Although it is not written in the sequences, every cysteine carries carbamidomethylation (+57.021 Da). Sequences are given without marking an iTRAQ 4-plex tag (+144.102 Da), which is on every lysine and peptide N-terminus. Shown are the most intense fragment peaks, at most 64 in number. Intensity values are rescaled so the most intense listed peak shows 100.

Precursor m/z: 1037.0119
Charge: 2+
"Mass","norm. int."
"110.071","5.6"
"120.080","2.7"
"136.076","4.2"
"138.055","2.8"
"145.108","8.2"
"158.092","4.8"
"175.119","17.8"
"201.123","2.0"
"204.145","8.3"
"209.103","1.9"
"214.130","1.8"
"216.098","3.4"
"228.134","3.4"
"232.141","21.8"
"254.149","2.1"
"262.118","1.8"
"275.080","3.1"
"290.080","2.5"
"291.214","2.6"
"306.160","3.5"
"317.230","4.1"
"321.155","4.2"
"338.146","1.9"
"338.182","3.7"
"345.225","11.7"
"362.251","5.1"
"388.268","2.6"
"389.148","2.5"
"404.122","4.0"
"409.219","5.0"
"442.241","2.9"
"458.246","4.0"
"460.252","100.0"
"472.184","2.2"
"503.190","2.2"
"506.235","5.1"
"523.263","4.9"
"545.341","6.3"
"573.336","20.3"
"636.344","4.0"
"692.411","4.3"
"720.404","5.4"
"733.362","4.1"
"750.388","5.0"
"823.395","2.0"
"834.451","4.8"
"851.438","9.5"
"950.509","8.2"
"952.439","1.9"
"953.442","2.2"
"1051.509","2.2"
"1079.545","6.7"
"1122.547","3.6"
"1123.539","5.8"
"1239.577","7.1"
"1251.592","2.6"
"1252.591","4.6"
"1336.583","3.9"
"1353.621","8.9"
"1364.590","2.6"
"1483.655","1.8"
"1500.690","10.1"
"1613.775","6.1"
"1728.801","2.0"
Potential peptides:
* SLDLFNCEVTNLNAYR (confidence 0.99)
PTMs: only the fixed ones; Monoisotopic mass: 2072.0119 Da; Error: -1.3 ppm; Matched intensity: 85%; Bond coverage: 15 of 15; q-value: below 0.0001; Residues the ladder does not order: none
Fragment assignments: 460.252 (b3), 232.141 (b1), 573.336 (b4), 175.119 (y1), 345.225 (b2), 1500.690 (y12), 851.438 (y7), 1353.621 (y11), 204.145 (a1), 950.509 (y8), 145.108 (tag ion), 1239.577 (y10), 1079.545 (y9), 545.341 (a4), 1613.775 (y13), 720.404 (b5), 506.235 (y4-17), 750.388 (y6), 409.219 (y3), 523.263 (y4), 834.451 (b6), 158.092 (y1-17), 692.411 (a5), 321.155 (y2-17), 136.076 (imm(Y)), 317.230 (a2), 733.362 (y6-17), 404.122 (int. NCE), 636.344 (y5), 1336.583 (y11-17), 338.182 (y2), 228.134 (int. NL), 216.098 (int. TN), 275.080 (int. NC), 442.241 (b3-18), 120.080 (imm(F)), 389.148 (int. CEV), 290.080 (int. CE), 503.190 (int. NCEV), 1728.801 (y14), 201.123 (int. VT), 1483.655 (y12-17), 262.118 (int. FN)

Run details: Organism of origin: Mus musculus. The sample: material: sperm; itraq mix: Cmtm4 knockout and wild type. Peptides were produced with trypsin as the protease. Measurements were performed with Q Exactive as the instrument.